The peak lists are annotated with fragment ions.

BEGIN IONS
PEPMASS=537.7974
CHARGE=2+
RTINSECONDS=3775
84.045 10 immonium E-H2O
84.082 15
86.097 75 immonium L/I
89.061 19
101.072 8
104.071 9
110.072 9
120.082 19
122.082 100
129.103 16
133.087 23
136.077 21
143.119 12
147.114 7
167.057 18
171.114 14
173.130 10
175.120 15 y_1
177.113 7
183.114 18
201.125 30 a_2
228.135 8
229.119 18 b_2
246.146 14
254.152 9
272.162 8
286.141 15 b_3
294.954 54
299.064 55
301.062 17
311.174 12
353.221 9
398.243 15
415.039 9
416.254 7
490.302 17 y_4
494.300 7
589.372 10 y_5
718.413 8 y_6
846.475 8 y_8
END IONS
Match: LDGAEVTLTR
Posterior probability: 99%
Competing matches: none found
Molecular formula: C45H79N13O17
Monoisotopic mass: 1073.5717 Da
Intensity explained: 27%
Backbone bonds with an ion: 6 of 9
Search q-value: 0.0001
Observed mass: 1073.580 Da
Residues the ladder does not order: L1-D2, T7-T9

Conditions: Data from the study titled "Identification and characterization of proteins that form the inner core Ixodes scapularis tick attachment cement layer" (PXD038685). Organisms in this study: Ixodes scapularis and Oryctolagus cuniculus. Sample conditions: extract: urea protein extract, trypsin digest. Digestion enzyme: trypsin. Source instrument: Q Exactive HF.